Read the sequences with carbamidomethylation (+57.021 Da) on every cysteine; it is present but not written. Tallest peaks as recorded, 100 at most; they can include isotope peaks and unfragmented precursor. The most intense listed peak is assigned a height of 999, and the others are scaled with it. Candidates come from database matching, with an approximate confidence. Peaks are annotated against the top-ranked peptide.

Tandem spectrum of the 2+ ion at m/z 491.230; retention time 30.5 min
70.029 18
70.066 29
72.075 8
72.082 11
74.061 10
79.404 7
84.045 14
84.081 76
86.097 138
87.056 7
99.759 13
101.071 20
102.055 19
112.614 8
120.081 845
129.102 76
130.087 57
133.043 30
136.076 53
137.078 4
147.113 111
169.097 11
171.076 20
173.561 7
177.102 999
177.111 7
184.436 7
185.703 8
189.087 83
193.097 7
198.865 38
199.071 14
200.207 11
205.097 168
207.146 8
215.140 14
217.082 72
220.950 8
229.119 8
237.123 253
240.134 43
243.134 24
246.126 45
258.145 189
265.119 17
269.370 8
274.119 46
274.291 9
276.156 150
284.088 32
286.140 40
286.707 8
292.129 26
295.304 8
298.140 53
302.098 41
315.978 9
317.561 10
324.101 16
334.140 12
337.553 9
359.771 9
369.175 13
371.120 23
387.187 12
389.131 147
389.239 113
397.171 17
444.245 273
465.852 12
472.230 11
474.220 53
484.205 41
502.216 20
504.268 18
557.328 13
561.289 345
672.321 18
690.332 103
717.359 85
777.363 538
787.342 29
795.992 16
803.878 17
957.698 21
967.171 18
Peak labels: 147.113 y1 +K, 276.156 y2 +E, 389.239 y3 +I, 504.268 y4 +D, 561.289 y5 +G, 690.332 y6 +E, 777.363 y7 +S, 205.097 b2 +GF, 292.129 b3 +S, 129.102 y1-H2O, 130.087 y1-NH3, 258.145 y2-H2O, 672.321 y6-H2O, 274.119 b3-H2O, 177.102 a2, 189.087 int SE-CO, 199.071 int SE-H2O, 215.140 int IE-CO, 217.082 int SE, 229.119 int DI, 243.134 int IE, 284.088 int EGD-H2O, 286.140 int GDI, 302.098 int EGD, 389.131 int SEGD, 84.045 imm E-H2O, 84.081 imm K-NH3, 86.097 imm L/I, 102.055 imm E, 120.081 imm F
Matches: {"GFSEGDIEK": "99%"}
Molecular formula: C42H64N10O17; Share of listed intensity explained: 75%; Bonds covered: 7 of 8; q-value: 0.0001

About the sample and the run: Species sampled: Schistosoma mansoni. Sample conditions: material: esophageal fragment; time: adult, 45 days after mouse infection. Proteins were proteolysed with trypsin.